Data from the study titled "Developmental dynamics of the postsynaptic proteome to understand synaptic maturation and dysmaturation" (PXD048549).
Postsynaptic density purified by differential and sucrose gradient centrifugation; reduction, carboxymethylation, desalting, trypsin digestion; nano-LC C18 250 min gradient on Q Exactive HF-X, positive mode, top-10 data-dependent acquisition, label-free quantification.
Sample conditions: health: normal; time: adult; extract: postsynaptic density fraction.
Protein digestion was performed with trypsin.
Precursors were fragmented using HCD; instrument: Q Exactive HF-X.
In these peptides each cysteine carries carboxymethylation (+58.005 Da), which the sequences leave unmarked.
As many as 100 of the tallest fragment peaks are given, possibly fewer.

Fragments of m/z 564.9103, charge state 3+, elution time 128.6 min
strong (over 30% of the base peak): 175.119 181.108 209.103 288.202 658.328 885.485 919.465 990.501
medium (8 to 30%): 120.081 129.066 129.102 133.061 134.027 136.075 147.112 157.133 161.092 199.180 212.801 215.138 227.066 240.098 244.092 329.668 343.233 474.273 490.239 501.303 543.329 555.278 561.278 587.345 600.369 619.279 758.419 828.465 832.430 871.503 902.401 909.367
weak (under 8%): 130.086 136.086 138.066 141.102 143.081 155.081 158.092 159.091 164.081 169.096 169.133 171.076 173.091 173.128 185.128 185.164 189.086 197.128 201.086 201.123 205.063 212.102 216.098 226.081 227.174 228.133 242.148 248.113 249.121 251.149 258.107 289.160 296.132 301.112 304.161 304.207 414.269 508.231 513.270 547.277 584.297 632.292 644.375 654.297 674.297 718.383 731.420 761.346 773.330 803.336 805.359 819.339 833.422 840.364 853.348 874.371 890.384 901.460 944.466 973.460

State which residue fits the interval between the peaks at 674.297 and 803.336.
The step is 129.039; glutamate (E) has residue mass 129.043 and matches it.

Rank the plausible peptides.
SEKEEAEACPAWER
Confidence in the match: firm, 99%

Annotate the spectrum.
mz,ion
175.12,y1
304.16,y2
490.24,y3
561.28,y4
658.33,y5
329.67,y5++
819.34,y6
890.38,y7
173.09,b3++
674.30,b6
803.34,b7
874.37,b8
158.09,y1-NH3
189.09,a2
159.09,imm(W)
Apparently also in the isolation window: HASNMLGELR, charge 2, m/z 564.29; its peaks: b2 209.10, y2 288.20, y5 587.35, b6 654.30, y7 832.43, b8 840.36, y8 919.47, y9 990.50